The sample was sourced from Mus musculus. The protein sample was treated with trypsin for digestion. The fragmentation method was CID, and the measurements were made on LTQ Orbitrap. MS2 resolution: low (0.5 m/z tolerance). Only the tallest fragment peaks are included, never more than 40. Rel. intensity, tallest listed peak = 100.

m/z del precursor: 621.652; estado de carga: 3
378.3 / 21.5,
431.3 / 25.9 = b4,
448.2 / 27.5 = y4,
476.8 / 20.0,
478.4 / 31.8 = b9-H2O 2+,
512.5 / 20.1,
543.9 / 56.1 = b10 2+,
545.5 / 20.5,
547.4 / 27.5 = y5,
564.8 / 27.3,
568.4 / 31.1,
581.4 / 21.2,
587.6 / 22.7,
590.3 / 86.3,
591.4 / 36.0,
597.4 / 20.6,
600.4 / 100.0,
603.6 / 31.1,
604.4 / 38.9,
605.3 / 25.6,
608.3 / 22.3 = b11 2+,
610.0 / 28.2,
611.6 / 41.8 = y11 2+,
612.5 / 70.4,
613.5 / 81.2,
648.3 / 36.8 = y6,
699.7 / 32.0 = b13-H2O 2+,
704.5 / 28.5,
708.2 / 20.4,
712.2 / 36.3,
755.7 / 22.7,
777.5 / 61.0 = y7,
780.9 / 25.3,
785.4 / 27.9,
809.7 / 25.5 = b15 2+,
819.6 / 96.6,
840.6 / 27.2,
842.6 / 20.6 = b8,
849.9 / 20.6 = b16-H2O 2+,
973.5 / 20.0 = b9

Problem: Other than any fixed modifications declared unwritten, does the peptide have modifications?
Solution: Yes, list oxidation on M2.

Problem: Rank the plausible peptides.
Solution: LM(ox)AVPNLSMLETVDSVK (probable)

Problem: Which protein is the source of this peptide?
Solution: Pyridoxal phosphate homeostasis protein (Plpbp, Q9Z2Y8), residues 105 to 121.

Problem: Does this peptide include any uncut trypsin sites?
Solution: No site was missed.